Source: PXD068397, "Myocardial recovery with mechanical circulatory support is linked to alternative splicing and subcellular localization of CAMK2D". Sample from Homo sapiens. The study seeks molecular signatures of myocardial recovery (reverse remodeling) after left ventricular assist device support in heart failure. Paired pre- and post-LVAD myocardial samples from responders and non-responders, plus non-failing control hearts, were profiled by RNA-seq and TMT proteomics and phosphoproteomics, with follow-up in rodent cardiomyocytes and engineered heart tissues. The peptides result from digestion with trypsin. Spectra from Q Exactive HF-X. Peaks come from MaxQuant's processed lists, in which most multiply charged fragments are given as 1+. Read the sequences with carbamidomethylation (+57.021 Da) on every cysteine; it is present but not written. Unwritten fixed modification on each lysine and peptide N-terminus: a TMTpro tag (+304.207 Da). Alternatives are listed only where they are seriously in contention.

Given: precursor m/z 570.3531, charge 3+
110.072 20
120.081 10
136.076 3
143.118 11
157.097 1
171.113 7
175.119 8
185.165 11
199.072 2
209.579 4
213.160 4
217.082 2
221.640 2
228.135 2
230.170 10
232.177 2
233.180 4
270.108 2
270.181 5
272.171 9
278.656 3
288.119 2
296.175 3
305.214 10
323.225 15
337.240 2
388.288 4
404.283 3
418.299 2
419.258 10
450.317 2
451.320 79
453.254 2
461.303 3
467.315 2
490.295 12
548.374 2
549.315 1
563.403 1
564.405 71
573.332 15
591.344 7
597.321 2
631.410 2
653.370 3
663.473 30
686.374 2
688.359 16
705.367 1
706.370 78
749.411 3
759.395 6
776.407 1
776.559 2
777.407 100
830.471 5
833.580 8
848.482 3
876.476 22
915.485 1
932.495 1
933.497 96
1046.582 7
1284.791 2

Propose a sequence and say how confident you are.
* NATDAVGIVLK, 0.99

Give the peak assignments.
  143.118 AV-CO internal
  157.097 VG internal
  171.113 AV internal
  185.165 IV-CO internal
  199.072 TD-H2O internal
  213.160 IV internal
  217.082 TD internal
  228.135 AVG internal
  270.108 ATD-H2O internal
  270.181 VGI internal
  288.119 ATD internal
  305.214 whole tag
  419.258 b1
  451.320 y1
  490.295 b2
  564.405 y2
  573.332 b3-H2O
  591.344 b3
  663.473 y3
  688.359 b4-H2O
  706.370 b4
  749.411 a5
  759.395 b5-H2O
  776.559 y4
  777.407 b5
  833.580 y5
  848.482 a6
  876.476 b6
  915.485 b7-H2O
  933.497 b7
  1046.582 b8

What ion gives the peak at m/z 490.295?
The ion b2 accounts for m/z 490.295: the first 2 residues (NA), charge 1+.

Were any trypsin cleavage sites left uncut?
No missed cleavages.